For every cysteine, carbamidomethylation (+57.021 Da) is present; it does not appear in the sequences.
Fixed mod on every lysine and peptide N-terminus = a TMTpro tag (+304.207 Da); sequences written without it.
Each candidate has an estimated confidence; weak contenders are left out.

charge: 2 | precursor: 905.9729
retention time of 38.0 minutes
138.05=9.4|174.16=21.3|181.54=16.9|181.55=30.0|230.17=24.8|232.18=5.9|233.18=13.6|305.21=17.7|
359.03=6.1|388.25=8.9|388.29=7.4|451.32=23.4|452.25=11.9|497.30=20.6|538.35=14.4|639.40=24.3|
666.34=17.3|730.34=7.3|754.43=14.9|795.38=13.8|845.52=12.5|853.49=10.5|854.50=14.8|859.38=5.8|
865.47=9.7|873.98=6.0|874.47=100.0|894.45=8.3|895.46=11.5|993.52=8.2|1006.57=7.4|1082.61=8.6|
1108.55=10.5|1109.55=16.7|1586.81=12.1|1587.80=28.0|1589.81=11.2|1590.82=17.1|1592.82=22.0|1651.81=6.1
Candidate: M(ox)YDEVVDTSK
Match probability: 99%
Modified residues: oxidation on M1
Chemical formula: C66[13C]14H129N13[15N]4O27S
Calculated mass: 1809.9316 Da
Intensity explained: 31%
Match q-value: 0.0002
Protein match: Acetoacetyl-CoA synthetase (Aacs, Q9D2R0)
Species: Mus musculus
Order not shown by the fragments: Y2-D3
Fragment ions: 305.21 whole tag | 451.32 y1 | 452.25 b1 | 538.35 y2 | 639.40 y3 | 666.34 b3-CH4SO | 730.34 b3 | 754.43 y4 | 795.38 b4-CH4SO | 853.49 y5 | 859.38 b4 | 873.98 p-CH4SO++ | 894.45 b5-CH4SO | 993.52 b6-CH4SO | 1108.55 b7-CH4SO

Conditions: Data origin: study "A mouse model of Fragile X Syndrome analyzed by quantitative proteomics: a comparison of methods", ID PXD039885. Sampled organism(s): Mus musculus. Sample conditions: material: cerebellum; tmt mix: wild type and Fmr1 knockout. Cleaved with trypsin. The fragmentation method was HCD, and the measurements were made on Orbitrap Eclipse.